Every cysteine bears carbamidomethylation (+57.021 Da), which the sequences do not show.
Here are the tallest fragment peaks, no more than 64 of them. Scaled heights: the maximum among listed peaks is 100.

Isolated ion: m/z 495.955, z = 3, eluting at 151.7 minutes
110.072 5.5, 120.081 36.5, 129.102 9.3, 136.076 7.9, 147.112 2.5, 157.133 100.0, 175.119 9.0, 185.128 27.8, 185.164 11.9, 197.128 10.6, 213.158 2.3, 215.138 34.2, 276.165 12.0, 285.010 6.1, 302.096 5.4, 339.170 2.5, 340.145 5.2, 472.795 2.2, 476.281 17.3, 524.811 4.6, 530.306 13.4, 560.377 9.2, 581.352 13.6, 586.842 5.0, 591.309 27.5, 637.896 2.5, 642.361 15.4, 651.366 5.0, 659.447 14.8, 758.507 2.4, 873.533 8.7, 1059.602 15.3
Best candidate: AIEIDADVVLKATK (confident, 99%)
Molecular formula: C66H116N16O22; Theoretical neutral mass: 1484.8450 Da; Intensity explained: 56%; Bond coverage: 9 of 13; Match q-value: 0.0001; Taxon: Pseudomonas putida; Precursor neutral mass: 1484.843 Da
Ions assigned: y(1) +K (147.112), y(5) (560.377), y(6) +V (659.447), y(7) +V (758.507), y(8) +D (873.533), y(9)(2+) +A (472.795), y(10) +D (1059.602), y(10)(2+) (530.306), y(11)(2+) +I (586.842), y(12)(2+) +E (651.366), b(2) +AI (185.128), y(1)-18 (129.102), y(12)-18(2+) (642.361), a(2) (157.133), internal-VL-28 (185.164), internal-VL (213.158), internal-DAD (302.096)

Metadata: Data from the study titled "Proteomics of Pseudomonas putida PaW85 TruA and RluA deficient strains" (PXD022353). Organism: Pseudomonas putida KT2440. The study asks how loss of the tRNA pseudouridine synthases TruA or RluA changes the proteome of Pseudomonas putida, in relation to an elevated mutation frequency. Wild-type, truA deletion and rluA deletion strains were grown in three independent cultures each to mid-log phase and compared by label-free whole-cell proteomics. Conditions of this sample: strain: PaW85 (KT2440 isogenic); material: whole cells; genotype: truA deletion; medium: M9 glucose + casamino acids; time: mid-log phase. Peptides were generated by digestion with trypsin. MS/MS acquired on LTQ Orbitrap XL.